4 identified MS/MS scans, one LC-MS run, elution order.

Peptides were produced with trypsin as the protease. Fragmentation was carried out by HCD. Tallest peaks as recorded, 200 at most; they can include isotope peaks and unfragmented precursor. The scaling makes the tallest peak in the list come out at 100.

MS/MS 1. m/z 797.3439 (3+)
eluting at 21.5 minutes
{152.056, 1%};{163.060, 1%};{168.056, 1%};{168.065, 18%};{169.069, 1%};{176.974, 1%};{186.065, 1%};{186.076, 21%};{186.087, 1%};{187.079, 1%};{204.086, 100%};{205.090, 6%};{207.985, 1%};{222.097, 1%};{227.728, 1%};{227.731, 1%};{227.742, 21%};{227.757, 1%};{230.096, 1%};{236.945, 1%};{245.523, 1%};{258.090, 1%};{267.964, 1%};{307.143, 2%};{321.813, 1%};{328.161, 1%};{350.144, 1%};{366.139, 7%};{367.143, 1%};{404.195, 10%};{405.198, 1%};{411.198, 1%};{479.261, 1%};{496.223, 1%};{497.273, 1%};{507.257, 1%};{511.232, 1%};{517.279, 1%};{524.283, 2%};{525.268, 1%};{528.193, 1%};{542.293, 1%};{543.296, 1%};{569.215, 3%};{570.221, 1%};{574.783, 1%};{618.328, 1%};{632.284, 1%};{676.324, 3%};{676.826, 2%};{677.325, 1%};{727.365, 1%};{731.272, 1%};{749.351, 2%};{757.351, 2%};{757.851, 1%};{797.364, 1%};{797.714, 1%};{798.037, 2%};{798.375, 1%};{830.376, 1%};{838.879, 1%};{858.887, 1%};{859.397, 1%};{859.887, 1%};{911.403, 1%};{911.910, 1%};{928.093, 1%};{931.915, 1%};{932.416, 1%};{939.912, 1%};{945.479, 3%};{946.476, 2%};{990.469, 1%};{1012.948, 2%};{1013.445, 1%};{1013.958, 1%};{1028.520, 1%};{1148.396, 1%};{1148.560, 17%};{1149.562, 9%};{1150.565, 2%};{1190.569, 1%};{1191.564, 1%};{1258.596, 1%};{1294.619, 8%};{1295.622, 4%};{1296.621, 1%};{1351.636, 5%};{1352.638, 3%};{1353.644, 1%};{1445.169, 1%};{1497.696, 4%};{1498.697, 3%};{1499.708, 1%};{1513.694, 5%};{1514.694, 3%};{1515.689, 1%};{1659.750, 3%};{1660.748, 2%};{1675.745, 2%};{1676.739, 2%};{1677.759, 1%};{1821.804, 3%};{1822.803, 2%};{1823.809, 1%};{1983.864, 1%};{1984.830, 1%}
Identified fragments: 307.14: y2 +C[+57.0215]K; 404.20: y3 +P; 517.28: y4 +L; 618.33: y5 +T; 542.29: b6; 524.28: b6-H2O; 168.07: HexNAc-2H2O; 186.08: HexNAc-H2O; 204.09: HexNAc; 366.14: HexHexNAc; 528.19: Hex2HexNAc; 574.78: Y1²⁺; 676.32: Y2²⁺; 749.35: Y2+Fuc²⁺; 757.35: Y3²⁺; 945.48: Y0; 1148.56: Y1; 1294.62: Y1+Fuc; 1351.64: Y2; 1497.70: Y2+Fuc; 1513.69: Y3; 1675.75: Y4; 230.10: int PC[+57.0215]-CO; 258.09: int PC[+57.0215]; 169.07: HexNAc-2H2O M+1; 187.08: HexNAc-H2O M+1; 205.09: HexNAc M+1; 367.14: HexHexNAc M+1; 405.20: y3 M+1; 543.30: b6 M+1; 676.83: Y2²⁺ M+1; 677.33: Y2²⁺ M+2; 757.85: Y3²⁺ M+1; 946.48: Y0 M+1; 1149.56: Y1 M+1; 1150.57: Y1 M+2; 1295.62: Y1+Fuc M+1; 1296.62: Y1+Fuc M+2; 1352.64: Y2 M+1; 1353.64: Y2 M+2; 1498.70: Y2+Fuc M+1; 1499.71: Y2+Fuc M+2; 1514.69: Y3 M+1; 1515.69: Y3 M+2; 1676.74: Y4 M+1
Best match: GGN[+1444.5339]VTLPC[+57.0215]K
Estimated confidence: 0.90
Monoisotopic mass: 2389.0088 Da | Mass error: +0.4 ppm | Share of listed intensity explained: 79% | Measured neutral mass: 2389.010 Da | Residues whose order the peaks leave open: G1-V4, C8-K9

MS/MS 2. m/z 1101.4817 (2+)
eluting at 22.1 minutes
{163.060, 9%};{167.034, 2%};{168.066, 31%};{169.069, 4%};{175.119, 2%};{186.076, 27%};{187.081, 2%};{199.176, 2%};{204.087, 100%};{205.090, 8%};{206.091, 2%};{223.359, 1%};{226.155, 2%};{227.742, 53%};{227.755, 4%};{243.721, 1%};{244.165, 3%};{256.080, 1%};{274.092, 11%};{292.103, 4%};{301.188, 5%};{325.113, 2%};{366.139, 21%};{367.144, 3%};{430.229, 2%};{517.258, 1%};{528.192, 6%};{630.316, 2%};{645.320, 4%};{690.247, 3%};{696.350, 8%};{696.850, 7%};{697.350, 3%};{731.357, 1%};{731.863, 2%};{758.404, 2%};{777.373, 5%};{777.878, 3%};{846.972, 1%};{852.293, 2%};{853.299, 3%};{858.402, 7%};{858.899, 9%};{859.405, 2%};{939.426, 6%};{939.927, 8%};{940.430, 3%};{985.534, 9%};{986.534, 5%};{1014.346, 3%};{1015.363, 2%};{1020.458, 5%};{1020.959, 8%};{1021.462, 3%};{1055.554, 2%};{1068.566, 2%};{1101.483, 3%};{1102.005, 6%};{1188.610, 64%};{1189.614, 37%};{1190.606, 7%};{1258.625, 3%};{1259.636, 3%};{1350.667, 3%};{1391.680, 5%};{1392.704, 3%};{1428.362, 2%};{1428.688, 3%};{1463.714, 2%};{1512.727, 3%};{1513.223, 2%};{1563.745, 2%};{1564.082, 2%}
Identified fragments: 244.17: y2 +PK; 301.19: y3 +G; 430.23: y4 +E; 645.32: y6 +SQ; 758.40: y7 +I; 226.16: y2-H2O; 168.07: HexNAc-2H2O; 186.08: HexNAc-H2O; 204.09: HexNAc; 366.14: HexHexNAc; 528.19: Hex2HexNAc; 696.35: Y2²⁺; 777.37: Y3²⁺; 858.40: Y4²⁺; 939.43: Y5²⁺; 985.53: Y0; 1188.61: Y1; 1391.68: Y2; 1101.48: p²⁺; 169.07: HexNAc-2H2O M+1; 187.08: HexNAc-H2O M+1; 205.09: HexNAc M+1; 206.09: HexNAc M+2; 367.14: HexHexNAc M+1; 696.85: Y2²⁺ M+1; 697.35: Y2²⁺ M+2; 777.88: Y3²⁺ M+1; 858.90: Y4²⁺ M+1; 859.41: Y4²⁺ M+2; 939.93: Y5²⁺ M+1; 940.43: Y5²⁺ M+2; 986.53: Y0 M+1; 1189.61: Y1 M+1
Best match: LNISQEGPK, glycosylated (about 1216 Da of glycan, composition uncertain)
Estimated confidence: 0.90
Measured neutral mass: 2200.949 Da

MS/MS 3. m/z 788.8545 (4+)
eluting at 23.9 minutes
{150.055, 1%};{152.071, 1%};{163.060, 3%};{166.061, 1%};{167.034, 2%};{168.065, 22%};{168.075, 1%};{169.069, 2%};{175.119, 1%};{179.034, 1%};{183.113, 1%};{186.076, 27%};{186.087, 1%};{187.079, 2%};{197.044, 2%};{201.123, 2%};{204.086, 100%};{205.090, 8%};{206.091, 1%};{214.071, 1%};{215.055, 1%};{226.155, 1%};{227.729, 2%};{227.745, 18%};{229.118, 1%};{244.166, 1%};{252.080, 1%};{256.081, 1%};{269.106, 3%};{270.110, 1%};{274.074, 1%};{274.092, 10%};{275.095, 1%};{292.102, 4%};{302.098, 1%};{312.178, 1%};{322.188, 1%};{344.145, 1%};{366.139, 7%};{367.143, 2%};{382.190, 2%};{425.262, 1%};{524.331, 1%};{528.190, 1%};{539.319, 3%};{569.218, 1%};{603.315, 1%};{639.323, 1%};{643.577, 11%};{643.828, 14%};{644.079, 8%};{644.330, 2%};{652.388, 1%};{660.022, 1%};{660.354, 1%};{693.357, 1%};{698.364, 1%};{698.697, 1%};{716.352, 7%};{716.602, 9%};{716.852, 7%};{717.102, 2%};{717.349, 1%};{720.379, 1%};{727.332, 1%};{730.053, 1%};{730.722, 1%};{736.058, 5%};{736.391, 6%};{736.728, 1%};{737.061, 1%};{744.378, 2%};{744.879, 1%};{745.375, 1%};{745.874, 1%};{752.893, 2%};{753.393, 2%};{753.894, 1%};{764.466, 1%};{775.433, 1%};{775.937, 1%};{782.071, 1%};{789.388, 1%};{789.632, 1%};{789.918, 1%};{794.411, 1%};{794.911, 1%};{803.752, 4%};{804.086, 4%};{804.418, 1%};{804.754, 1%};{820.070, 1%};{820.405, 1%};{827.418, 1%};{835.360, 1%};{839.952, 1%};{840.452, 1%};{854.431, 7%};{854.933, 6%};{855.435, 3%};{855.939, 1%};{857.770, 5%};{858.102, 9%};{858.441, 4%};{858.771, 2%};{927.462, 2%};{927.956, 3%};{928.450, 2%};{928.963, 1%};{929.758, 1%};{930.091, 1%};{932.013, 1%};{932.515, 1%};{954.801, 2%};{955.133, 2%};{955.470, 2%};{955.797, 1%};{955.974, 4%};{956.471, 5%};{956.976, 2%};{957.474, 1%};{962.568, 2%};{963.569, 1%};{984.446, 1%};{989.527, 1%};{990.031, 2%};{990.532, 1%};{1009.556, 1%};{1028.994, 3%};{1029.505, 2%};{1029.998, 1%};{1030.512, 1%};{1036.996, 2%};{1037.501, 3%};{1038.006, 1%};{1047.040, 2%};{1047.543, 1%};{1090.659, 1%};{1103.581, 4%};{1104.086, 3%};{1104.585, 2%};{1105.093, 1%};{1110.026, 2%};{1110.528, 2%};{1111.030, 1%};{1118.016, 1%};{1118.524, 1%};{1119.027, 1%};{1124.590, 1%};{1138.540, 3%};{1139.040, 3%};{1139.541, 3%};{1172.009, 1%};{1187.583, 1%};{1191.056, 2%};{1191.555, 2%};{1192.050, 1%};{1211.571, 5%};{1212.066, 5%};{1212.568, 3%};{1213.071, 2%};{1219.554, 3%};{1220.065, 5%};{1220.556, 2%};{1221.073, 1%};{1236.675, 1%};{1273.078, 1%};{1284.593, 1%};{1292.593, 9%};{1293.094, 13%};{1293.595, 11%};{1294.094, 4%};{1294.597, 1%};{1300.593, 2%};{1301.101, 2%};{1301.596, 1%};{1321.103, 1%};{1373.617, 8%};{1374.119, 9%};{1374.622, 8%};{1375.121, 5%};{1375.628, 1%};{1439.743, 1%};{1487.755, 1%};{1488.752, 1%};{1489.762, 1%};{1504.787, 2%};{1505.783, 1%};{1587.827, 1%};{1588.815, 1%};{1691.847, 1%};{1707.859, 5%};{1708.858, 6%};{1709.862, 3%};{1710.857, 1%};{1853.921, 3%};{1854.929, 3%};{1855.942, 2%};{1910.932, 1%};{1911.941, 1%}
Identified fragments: 175.12: y1 +R; 652.39: y5; 269.11: b2 +MH; 382.19: b3 +L; 168.07: HexNAc-2H2O; 186.08: HexNAc-H2O; 204.09: HexNAc; 366.14: HexHexNAc; 752.89: Y0²⁺; 854.43: Y1²⁺; 927.46: Y1+Fuc²⁺; 955.97: Y2²⁺; 1028.99: Y2+Fuc²⁺; 1037.00: Y3²⁺; 1504.79: Y0; 1707.86: Y1; 1853.92: Y1+Fuc; 169.07: HexNAc-2H2O M+1; 187.08: HexNAc-H2O M+1; 205.09: HexNAc M+1; 206.09: HexNAc M+2; 270.11: b2 M+1; 367.14: HexHexNAc M+1; 753.39: Y0²⁺ M+1; 753.89: Y0²⁺ M+2; 854.93: Y1²⁺ M+1; 855.44: Y1²⁺ M+2; 855.94: Y1²⁺ M+3; 927.96: Y1+Fuc²⁺ M+1; 928.45: Y1+Fuc²⁺ M+2; 956.47: Y2²⁺ M+1; 956.98: Y2²⁺ M+2; 957.47: Y2²⁺ M+3; 1029.51: Y2+Fuc²⁺ M+1; 1030.00: Y2+Fuc²⁺ M+2; 1037.50: Y3²⁺ M+1; 1038.01: Y3²⁺ M+2; 1505.78: Y0 M+1; 1708.86: Y1 M+1; 1709.86: Y1 M+2; 1710.86: Y1 M+3; 1854.93: Y1+Fuc M+1; 1855.94: Y1+Fuc M+2
Best match: MHLNGSNVQVLHR plus an N-glycan near 1648 Da; its composition is open
Estimated confidence: 0.90
Measured neutral mass: 3151.389 Da

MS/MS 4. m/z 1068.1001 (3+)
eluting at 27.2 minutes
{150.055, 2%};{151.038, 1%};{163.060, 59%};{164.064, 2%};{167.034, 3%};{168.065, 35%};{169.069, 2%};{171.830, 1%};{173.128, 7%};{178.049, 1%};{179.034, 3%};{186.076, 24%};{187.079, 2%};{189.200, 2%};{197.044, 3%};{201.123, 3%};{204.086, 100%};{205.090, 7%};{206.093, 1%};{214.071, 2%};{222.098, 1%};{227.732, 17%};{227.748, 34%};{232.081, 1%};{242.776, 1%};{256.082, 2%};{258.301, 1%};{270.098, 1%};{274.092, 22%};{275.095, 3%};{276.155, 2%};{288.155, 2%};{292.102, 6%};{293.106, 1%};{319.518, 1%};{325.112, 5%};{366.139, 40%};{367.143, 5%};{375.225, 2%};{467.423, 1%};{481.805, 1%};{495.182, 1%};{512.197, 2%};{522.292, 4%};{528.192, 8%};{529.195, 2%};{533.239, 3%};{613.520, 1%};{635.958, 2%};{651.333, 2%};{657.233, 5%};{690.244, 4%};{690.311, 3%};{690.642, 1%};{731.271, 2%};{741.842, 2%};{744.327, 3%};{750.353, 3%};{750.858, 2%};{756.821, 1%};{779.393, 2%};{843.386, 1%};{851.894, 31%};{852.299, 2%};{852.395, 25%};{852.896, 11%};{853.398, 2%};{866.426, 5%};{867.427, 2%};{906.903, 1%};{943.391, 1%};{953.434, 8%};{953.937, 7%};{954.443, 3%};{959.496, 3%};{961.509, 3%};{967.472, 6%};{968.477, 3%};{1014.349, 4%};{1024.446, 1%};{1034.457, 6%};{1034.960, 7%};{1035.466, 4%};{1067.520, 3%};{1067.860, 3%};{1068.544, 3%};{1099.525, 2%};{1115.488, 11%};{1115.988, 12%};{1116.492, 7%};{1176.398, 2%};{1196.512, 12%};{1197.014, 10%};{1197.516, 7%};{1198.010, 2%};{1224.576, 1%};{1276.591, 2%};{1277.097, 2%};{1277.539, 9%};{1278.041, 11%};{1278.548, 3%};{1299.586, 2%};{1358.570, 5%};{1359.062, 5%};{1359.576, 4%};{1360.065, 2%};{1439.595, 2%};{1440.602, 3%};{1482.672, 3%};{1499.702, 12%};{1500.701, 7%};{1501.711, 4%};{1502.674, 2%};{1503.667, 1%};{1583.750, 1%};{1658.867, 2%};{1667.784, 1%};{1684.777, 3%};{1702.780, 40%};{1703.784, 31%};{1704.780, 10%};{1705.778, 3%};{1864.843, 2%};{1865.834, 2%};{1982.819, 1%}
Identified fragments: 276.16: y2 +EK; 375.23: y3 +V; 522.29: y4 +F; 651.33: y5 +E; 779.39: y6 +Q; 866.43: y7 +S; 967.47: y8 +T; 1299.59: y11 +SNM; 201.12: b2 +SI; 288.16: b3 +S; 533.24: b5 +NM; 173.13: a2; 168.07: HexNAc-2H2O; 186.08: HexNAc-H2O; 204.09: HexNAc; 366.14: HexHexNAc; 528.19: Hex2HexNAc; 635.96: Y2³⁺; 750.35: Y0²⁺; 851.89: Y1²⁺; 953.43: Y2²⁺; 1034.46: Y3²⁺; 1115.49: Y4²⁺; 1196.51: Y5²⁺; 1499.70: Y0; 1702.78: Y1; 169.07: HexNAc-2H2O M+1; 187.08: HexNAc-H2O M+1; 205.09: HexNAc M+1; 206.09: HexNAc M+2; 367.14: HexHexNAc M+1; 529.20: Hex2HexNAc M+1; 750.86: Y0²⁺ M+1; 852.40: Y1²⁺ M+1; 852.90: Y1²⁺ M+2; 853.40: Y1²⁺ M+3; 867.43: y7 M+1; 953.94: Y2²⁺ M+1; 954.44: Y2²⁺ M+2; 968.48: y8 M+1; 1034.96: Y3²⁺ M+1; 1035.47: Y3²⁺ M+2; 1115.99: Y4²⁺ M+1; 1116.49: Y4²⁺ M+2; 1197.01: Y5²⁺ M+1; 1197.52: Y5²⁺ M+2; 1198.01: Y5²⁺ M+3; 1500.70: Y0 M+1; 1501.71: Y0 M+2; 1703.78: Y1 M+1; 1704.78: Y1 M+2; 1705.78: Y1 M+3
Best match: SISNMTSQEFVEK plus an N-glycan near 1703 Da; its composition is open
Estimated confidence: 0.90
Measured neutral mass: 3201.278 Da